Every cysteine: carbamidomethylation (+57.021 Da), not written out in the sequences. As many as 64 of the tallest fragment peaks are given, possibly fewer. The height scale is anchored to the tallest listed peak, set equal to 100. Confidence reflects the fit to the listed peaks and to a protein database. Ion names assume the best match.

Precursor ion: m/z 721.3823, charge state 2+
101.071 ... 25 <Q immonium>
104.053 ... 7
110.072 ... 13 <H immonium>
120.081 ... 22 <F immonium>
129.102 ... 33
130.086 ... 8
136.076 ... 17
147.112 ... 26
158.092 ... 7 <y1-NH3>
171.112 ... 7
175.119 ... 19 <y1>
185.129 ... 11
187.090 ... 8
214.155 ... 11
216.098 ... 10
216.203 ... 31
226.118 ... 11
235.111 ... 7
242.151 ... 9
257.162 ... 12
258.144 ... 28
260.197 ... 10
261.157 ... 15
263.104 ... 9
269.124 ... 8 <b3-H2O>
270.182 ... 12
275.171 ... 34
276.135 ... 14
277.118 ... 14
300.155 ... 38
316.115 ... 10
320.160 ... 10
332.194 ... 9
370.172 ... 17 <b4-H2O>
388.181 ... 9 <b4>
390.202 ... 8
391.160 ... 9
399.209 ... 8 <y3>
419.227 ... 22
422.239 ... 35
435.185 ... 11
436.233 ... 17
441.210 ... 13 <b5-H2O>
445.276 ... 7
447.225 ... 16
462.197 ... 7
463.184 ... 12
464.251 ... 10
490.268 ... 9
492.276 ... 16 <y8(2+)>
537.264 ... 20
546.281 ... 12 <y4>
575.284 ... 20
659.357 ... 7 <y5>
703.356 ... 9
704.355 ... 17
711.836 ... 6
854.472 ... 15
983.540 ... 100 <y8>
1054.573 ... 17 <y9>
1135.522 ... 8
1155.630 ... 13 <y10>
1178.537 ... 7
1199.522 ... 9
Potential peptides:
1. ASQTAPQVLFSHR [confident, 99%]
Mods: none
Mass error: +1.9 ppm
Share of listed intensity explained: 31%
Order not shown by the fragments: A1-Q3, P6-V8, S11-H12

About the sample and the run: Peptides were generated by digestion with trypsin. Acquired on Q Exactive HF-X with HCD.